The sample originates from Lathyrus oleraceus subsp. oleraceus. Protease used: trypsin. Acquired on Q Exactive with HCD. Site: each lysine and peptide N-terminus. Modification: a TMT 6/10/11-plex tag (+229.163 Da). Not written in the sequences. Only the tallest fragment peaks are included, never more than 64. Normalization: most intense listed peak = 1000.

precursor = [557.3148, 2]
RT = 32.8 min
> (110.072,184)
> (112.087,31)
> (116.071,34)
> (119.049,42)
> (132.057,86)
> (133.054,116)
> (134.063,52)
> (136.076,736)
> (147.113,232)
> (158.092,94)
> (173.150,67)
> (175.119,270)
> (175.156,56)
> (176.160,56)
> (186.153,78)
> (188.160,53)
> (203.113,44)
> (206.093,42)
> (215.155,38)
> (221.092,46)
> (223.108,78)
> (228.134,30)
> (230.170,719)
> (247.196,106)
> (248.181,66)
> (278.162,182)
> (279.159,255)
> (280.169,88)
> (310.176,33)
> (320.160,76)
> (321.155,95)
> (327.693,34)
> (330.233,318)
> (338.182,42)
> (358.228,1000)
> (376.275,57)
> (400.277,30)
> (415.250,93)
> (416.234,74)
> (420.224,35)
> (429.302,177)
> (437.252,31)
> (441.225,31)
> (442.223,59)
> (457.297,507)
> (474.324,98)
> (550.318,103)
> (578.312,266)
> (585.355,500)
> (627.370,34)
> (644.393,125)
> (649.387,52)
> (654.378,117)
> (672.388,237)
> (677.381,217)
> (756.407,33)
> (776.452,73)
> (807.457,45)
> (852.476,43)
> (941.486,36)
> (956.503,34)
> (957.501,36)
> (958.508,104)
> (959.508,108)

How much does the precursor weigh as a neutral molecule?
Multiplying (m/z − 1.00728) by 2 gives a neutral mass of 1112.615 Da.

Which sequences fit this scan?
QGYVVYR (almost certain)

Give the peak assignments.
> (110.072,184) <unassigned>
> (112.087,31) <Imm-R-NH3>
> (116.071,34) <unassigned>
> (119.049,42) <unassigned>
> (132.057,86) <unassigned>
> (133.054,116) <unassigned>
> (134.063,52) <unassigned>
> (136.076,736) <Imm-Y>
> (147.113,232) <unassigned>
> (158.092,94) <y1-NH3>
> (173.150,67) <unassigned>
> (175.119,270) <y1>
> (175.156,56) <unassigned>
> (176.160,56) <unassigned>
> (186.153,78) <unassigned>
> (188.160,53) <unassigned>
> (203.113,44) <unassigned>
> (206.093,42) <unassigned>
> (215.155,38) <unassigned>
> (221.092,46) <unassigned>
> (223.108,78) <unassigned>
> (228.134,30) <unassigned>
> (230.170,719) <tag ion>
> (247.196,106) <unassigned>
> (248.181,66) <unassigned>
> (278.162,182) <unassigned>
> (279.159,255) <unassigned>
> (280.169,88) <unassigned>
> (310.176,33) <unassigned>
> (320.160,76) <internal-GYV>
> (321.155,95) <y2-NH3>
> (327.693,34) <unassigned>
> (330.233,318) <a1>
> (338.182,42) <y2>
> (358.228,1000) <b1>
> (376.275,57) <unassigned>
> (400.277,30) <unassigned>
> (415.250,93) <b2>
> (416.234,74) <unassigned>
> (420.224,35) <y3-NH3>
> (429.302,177) <unassigned>
> (437.252,31) <y3>
> (441.225,31) <unassigned>
> (442.223,59) <unassigned>
> (457.297,507) <unassigned>
> (474.324,98) <unassigned>
> (550.318,103) <a3>
> (578.312,266) <b3>
> (585.355,500) <unassigned>
> (627.370,34) <unassigned>
> (644.393,125) <unassigned>
> (649.387,52) <a4>
> (654.378,117) <unassigned>
> (672.388,237) <unassigned>
> (677.381,217) <b4>
> (756.407,33) <y6>
> (776.452,73) <b5>
> (807.457,45) <unassigned>
> (852.476,43) <unassigned>
> (941.486,36) <unassigned>
> (956.503,34) <unassigned>
> (957.501,36) <unassigned>
> (958.508,104) <unassigned>
> (959.508,108) <unassigned>

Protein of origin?
Ribosomal protein L15 (KIW84_053305, A0A9D4WQ37, Pisum sativum), residues 84 to 90.